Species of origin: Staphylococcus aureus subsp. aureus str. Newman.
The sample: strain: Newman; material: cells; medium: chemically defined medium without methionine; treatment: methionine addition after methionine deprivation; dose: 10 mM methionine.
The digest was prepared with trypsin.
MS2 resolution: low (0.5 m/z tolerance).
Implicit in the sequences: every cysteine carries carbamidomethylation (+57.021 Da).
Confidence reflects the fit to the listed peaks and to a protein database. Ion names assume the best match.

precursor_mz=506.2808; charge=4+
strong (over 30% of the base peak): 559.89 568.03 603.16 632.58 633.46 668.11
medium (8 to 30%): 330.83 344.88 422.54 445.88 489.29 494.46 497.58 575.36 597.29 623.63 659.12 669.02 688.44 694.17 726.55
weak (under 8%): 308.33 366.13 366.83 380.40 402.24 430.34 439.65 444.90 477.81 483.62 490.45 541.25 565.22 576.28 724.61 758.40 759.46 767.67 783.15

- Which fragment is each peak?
  y3 at 402.24, y4 at 489.29, y9²⁺ at 568.03, y10²⁺ at 632.58, y11²⁺ at 668.11, y11³⁺ at 445.88, y12²⁺ at 724.61, b5 at 575.36, b6 at 688.44, b6²⁺ at 344.88, b7²⁺ at 380.40, b8²⁺ at 444.90, b12²⁺ at 694.17, b13²⁺ at 767.67, y11-H2O²⁺ at 659.12

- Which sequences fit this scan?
  IKDAFLAELKEQFSQVR
Assignment confidence: 99%